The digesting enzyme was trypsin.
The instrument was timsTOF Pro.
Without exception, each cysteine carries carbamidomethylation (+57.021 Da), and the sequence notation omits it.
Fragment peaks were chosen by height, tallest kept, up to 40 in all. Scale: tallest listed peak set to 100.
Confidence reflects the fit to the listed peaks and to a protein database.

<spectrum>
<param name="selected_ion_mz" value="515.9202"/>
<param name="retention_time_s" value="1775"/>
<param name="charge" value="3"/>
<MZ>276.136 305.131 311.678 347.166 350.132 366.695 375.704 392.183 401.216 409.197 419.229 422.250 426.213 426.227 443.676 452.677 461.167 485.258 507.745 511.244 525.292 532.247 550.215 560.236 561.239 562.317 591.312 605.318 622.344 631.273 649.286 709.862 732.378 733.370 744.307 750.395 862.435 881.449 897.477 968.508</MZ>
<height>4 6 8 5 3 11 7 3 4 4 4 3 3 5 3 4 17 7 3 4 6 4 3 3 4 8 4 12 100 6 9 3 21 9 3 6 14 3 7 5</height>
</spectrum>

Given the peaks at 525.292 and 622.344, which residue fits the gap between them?
A residue mass of 97.053, that of proline (P), matches the observed gap of 97.052.

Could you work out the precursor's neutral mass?
With 1.00728 as the proton mass, (m/z − 1.00728) × 3 = 1544.739 Da.

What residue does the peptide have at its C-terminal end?
It is arginine (R).

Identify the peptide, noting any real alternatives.
EGYEVAFQPVNHR
Probability: 99%
Could also be: n/a

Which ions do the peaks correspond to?
276.14 [int FQ]; 311.68 [y(5) 2+]; 350.13 [b(3)]; 375.70 [y(6) 2+]; 392.18 [int YEV]; 409.20 [y(3)-NH3]; 426.23 [y(3)]; 461.17 [b(4)-H2O]; 525.29 [y(4)]; 560.24 [b(5)-H2O]; 605.32 [y(5)-NH3]; 622.34 [y(5)]; 631.27 [b(6)-H2O]; 649.29 [b(6)]; 733.37 [y(6)-NH3]; 750.40 [y(6)]; 897.48 [y(7)]; 968.51 [y(8)]

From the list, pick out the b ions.
b3 and b6.

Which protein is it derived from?
Glycosyl transferase family protein (CCNA_00502, A0A0H3C700), residues 192 to 204.

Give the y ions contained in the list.
y3, y4, y5, y6, y7 and y8.

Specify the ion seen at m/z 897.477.
The peak at m/z 897.477 is y(7): the last 7 residues (FQPVNHR), charge 1+.